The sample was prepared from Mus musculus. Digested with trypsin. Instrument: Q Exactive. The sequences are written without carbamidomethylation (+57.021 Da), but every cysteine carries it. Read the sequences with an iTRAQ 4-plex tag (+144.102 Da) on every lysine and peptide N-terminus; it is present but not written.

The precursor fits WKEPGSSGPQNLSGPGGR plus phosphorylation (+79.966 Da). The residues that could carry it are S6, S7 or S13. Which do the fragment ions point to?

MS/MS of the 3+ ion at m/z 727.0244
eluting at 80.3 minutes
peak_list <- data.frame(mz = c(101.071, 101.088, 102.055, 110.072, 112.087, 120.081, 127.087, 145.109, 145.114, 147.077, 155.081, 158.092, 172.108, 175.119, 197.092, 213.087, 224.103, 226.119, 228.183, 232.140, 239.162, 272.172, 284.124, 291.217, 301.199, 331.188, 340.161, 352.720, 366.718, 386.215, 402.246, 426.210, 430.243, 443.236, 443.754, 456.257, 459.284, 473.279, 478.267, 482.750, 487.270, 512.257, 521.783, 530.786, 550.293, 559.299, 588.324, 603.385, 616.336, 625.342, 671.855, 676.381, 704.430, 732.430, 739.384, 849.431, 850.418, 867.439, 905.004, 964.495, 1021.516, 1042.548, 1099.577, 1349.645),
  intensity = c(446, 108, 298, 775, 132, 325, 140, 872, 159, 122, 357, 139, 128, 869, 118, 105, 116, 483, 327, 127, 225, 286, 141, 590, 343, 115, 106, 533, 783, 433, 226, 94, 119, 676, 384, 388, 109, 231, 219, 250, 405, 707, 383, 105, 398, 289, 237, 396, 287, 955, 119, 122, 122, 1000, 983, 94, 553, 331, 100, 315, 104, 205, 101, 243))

The modification resides on S13; written in full, WKEPGSSGPQNLS(ph)GPGGR. What is seen for b7²⁺ at 530.786, b8²⁺ at 559.299 and b10²⁺ at 671.855 fits S13 and does not fit S7. What is seen for b6²⁺ at 487.270, b8²⁺ at 559.299 and b10²⁺ at 671.855 fits S13 and does not fit S6.

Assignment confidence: 99%
Peak labels:
| m/z | ion |
|---|---|
| 101.071 | imm(Q) |
| 102.055 | imm(E) |
| 112.087 | imm(R-NH3) |
| 127.087 | PG-CO internal |
| 145.109 | cleaved tag |
| 155.081 | PG internal |
| 158.092 | y1-NH3 |
| 175.119 | y1 |
| 226.119 | PQ internal |
| 232.140 | y2 |
| 284.124 | EPG internal |
| 331.188 | b1 |
| 340.161 | PQN internal |
| 366.718 | b3²⁺ |
| 386.215 | y4 |
| 402.246 | KE internal |
| 426.210 | y5-NH3 |
| 443.236 | y5 |
| 443.754 | b5²⁺ |
| 478.267 | b6-H2O²⁺ |
| 482.750 | y10-H3PO4²⁺ |
| 487.270 | b6²⁺ |
| 512.257 | y6-H3PO4 |
| 521.783 | b7-H2O²⁺ |
| 530.786 | b7²⁺ |
| 550.293 | b8-H2O²⁺ |
| 559.299 | b8²⁺ |
| 603.385 | b2 |
| 625.342 | y7-H3PO4 |
| 671.855 | b10²⁺ |
| 704.430 | a3 |
| 732.430 | b3 |
| 739.384 | y8-H3PO4 |
| 867.439 | y9-H3PO4 |
| 964.495 | y10-H3PO4 |
| 1021.516 | y11-H3PO4 |
| 1042.548 | b7-H2O |
| 1099.577 | b8-H2O |
| 1349.645 | y15-H3PO4 |